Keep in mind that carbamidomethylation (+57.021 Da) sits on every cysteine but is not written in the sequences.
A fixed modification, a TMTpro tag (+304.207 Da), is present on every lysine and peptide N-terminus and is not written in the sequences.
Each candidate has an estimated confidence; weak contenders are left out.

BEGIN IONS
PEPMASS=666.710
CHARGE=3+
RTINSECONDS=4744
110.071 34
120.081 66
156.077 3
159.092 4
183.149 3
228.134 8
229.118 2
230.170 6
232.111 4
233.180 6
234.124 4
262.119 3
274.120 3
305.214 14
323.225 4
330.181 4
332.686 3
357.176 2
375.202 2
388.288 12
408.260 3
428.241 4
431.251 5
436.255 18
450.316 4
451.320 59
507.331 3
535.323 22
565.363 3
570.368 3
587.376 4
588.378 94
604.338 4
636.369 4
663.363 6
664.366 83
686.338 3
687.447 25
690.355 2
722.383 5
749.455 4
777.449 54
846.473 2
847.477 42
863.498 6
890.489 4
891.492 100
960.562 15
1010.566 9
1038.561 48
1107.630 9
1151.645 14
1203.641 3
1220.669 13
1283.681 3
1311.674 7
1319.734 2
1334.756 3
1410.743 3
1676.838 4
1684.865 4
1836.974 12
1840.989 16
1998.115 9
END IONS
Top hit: MVEINFLCVHK
Certainty: 99%
PTMs: only the fixed ones
Formula: C78[13C]14H150N18[15N]4O22S2
Calculated mass: 1997.1088 Da
Cleavages seen: 10 of 10
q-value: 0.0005
Measured neutral mass: 1997.108 Da
Residues the ladder does not order: none
Peak labels: 451.32 (y1), 588.38 (y2), 687.45 (y3), 847.48 (y4), 960.56 (y5), 1107.63 (y6), 1334.76 (y8), 436.26 (b1), 535.32 (b2), 664.37 (b3), 777.45 (b4), 891.49 (b5), 1038.56 (b6), 1151.65 (b7), 1311.67 (b8), 1410.74 (b9), 570.37 (y2-H2O), 408.26 (a1), 507.33 (a2), 636.37 (a3), 749.46 (a4), 863.50 (a5), 1010.57 (a6), 1283.68 (a8), 1998.12 (precursor), 228.13 (int(IN)), 229.12 (int(VE)), 234.12 (int(NF-CO)), 262.12 (int(NF)), 274.12 (int(LC)), 357.18 (int(EIN)), 375.20 (int(INF)), 110.07 (immonium H), 120.08 (immonium F), 305.21 (intact tag)

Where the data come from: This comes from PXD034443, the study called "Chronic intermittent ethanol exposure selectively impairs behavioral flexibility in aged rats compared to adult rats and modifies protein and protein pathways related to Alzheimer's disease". Sample: Rattus norvegicus. Recorded for this sample: material: hippocampus; time: aged (70 weeks old at start); tmt mix: ethanol gavage and water gavage rats; fraction: 19. Digested with trypsin. Mass spectrometer: Q Exactive HF.